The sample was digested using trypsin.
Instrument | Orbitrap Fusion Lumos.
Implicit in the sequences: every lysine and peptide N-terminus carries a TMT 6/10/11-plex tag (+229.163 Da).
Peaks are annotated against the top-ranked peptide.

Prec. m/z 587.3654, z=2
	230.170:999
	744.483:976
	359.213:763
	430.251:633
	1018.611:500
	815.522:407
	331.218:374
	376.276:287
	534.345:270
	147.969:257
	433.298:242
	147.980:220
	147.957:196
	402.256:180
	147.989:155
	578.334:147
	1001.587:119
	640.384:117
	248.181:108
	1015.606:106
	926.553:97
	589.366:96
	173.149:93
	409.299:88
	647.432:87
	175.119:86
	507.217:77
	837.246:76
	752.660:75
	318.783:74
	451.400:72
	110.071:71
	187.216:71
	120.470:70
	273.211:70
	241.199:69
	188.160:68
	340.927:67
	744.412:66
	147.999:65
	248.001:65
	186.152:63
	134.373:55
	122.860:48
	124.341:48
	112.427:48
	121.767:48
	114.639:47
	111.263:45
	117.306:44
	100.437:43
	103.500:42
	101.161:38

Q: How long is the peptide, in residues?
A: A total of 7 residues.

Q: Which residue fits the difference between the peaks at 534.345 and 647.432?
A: For a gap of 113.087, the match is leucine or isoleucine (L/I), with residue mass 113.084.

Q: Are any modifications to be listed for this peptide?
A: No, none to report.

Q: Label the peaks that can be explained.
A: 376.276 y1 +K, 433.298 y2 +G, 534.345 y3 +T, 647.432 y4 +L, 744.483 y5 +P, 815.522 y6 +A, 359.213 b1 +E, 430.251 b2 +A, 640.384 b4 +PL, 331.218 a1, 402.256 a2, 230.170 cleaved tag

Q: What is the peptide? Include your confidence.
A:
* EAPLTGK, high

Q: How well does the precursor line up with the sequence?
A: Theory gives m/z 587.3658; the error is then -0.7 ppm.

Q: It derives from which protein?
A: Protein KRI1 homolog (KRI1, A0A8I3PNT2), residues 473 to 479 (other genes whose proteins hold it: 4).

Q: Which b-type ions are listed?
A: b1, b2 and b4.